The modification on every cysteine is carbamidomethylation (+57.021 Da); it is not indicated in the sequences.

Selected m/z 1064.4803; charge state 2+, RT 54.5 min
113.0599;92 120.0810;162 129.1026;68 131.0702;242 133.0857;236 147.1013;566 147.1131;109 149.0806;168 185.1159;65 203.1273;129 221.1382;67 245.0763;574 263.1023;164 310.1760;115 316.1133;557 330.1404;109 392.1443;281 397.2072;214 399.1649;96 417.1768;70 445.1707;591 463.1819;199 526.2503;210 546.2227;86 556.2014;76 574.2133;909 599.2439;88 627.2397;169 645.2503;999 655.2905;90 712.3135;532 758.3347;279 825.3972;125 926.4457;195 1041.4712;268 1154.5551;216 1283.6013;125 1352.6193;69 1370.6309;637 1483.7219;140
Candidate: (pyro)-QAFDEAISELDTLGEESYK
Probability correct: 99%
Precursor error: -3.3 ppm | Explained intensity: 83% | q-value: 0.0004 | Residues the ladder does not order: Q1-F3
Fragment matches: [(120.0810, "imm. F"), (129.1026, "y1-H2O"), (147.1131, "y1"), (245.0763, "DE internal"), (263.1023, "FD internal"), (310.1760, "y2"), (316.1133, "DEA internal"), (330.1404, "b3"), (392.1443, "FDE internal"), (397.2072, "y3"), (417.1768, "a4"), (445.1707, "b4"), (463.1819, "AFDE internal"), (526.2503, "y4"), (546.2227, "a5"), (556.2014, "b5-H2O"), (574.2133, "b5"), (627.2397, "b6-H2O"), (645.2503, "b6"), (655.2905, "y5"), (712.3135, "y6"), (758.3347, "b7"), (825.3972, "y7"), (926.4457, "y8"), (1041.4712, "y9"), (1154.5551, "y10"), (1283.6013, "y11"), (1352.6193, "y12-H2O"), (1370.6309, "y12"), (1483.7219, "y13")]

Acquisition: Sample species: Arabidopsis thaliana. The proteins were cleaved with trypsin. MS2 spectra: HCD, acquired on LTQ.